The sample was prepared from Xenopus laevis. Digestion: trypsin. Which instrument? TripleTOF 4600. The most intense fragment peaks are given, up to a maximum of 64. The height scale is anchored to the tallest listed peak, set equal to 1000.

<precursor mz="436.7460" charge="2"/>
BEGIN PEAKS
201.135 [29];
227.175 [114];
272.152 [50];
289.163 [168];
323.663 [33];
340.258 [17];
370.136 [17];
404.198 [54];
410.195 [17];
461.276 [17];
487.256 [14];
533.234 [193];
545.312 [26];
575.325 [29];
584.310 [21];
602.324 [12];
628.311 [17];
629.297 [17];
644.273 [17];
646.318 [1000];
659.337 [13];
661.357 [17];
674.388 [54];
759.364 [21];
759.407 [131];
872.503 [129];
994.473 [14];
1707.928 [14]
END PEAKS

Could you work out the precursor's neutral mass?
871.477 Da; that is (m/z − 1.00728) times 2.

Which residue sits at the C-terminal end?
Arginine, written R.

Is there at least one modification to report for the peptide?
None to report.

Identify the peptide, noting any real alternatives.
IIIEDNR
P(correct): 0.95
Close rivals: none

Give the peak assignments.
646.318 [y5] | 533.234 [y4] | 289.163 [y2] | 759.407 [y6] | 227.175 [b2] | 323.663 [y5++] | 340.258 [b3] | 628.311 [y5-H2O] | 629.297 [y5-NH3]

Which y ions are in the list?
y2, y4, y5 and y6.

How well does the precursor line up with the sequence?
Calculation gives m/z 436.7454, hence an error of +1.3 ppm.

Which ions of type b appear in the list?
b2 and b3.

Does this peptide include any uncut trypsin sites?
Missed sites: 0.